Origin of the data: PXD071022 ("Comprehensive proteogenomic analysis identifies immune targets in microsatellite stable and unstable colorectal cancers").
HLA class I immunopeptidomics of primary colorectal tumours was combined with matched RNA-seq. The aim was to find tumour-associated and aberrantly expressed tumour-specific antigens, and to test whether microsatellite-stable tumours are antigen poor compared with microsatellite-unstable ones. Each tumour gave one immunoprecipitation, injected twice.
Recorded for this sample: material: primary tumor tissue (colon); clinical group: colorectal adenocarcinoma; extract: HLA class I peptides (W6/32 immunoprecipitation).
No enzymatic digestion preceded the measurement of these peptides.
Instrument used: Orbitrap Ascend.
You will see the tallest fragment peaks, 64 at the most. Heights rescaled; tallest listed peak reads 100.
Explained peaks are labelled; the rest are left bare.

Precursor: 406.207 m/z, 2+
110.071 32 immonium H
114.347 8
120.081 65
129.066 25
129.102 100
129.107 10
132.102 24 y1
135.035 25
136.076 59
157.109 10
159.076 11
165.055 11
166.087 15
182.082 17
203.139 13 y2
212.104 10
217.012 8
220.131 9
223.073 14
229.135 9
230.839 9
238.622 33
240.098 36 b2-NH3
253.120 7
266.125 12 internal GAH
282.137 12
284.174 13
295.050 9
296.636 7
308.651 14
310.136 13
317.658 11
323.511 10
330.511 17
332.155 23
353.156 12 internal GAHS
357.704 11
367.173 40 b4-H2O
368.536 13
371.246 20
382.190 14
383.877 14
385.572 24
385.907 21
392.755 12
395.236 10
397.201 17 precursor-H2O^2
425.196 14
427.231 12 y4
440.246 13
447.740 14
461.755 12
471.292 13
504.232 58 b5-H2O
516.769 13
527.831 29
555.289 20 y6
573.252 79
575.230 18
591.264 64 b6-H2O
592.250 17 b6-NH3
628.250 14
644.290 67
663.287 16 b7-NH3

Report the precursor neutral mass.
Multiplying (m/z − 1.00728) by 2 gives a neutral mass of 810.399 Da.

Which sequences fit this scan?
- QQGAHSAL | 95%

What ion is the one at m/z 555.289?
The ion at m/z 555.289 is y6, corresponding to the last 6 residues (GAHSAL), charge 1+.

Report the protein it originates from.
Matrin-3 (MATR3, P43243), residues 66 to 73.